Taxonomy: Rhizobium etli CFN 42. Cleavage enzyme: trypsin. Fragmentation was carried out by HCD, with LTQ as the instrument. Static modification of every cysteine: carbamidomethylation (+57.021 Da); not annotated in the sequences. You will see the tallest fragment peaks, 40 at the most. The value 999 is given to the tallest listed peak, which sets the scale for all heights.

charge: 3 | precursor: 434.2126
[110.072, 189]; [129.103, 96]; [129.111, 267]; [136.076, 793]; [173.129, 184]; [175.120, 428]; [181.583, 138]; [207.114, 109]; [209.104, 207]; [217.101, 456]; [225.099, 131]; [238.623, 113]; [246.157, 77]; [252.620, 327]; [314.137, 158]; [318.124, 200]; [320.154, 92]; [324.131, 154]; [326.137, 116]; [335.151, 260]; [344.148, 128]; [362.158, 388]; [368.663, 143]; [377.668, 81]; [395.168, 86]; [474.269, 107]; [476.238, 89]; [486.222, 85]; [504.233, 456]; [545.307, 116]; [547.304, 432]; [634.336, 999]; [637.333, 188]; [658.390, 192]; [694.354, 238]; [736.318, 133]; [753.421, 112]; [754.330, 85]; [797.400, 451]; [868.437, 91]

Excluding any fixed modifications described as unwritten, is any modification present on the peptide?
Negative.

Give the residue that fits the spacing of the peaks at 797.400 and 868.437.
Spacing 71.037 -> alanine (A), residue mass 71.037.

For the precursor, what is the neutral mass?
(m/z − 1.00728) × 3 = 1299.616 Da.

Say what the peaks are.
110.072 (Imm-H); 136.076 (Imm-Y); 175.120 (y1); 181.583 (b3++); 209.104 (internal HA); 217.101 (b4++); 225.099 (b2); 252.620 (b5++); 318.124 (y2-NH3); 335.151 (y2); 344.148 (b3-H2O); 362.158 (b3); 368.663 (b7-H2O++); 377.668 (b7++); 476.238 (a5); 486.222 (b5-H2O); 504.233 (b5); 547.304 (y4); 634.336 (y5); 736.318 (b7-H2O); 754.330 (b7); 797.400 (y6); 868.437 (y7)

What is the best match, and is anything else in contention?
HSHAAYSIVCR
Confidence: 99%

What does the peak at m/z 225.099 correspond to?
Peak at m/z 225.099, assigned b2: the first 2 residues (HS), charge 1+.

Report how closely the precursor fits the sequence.
The calculated m/z is 434.2120, so the error is +1.3 ppm.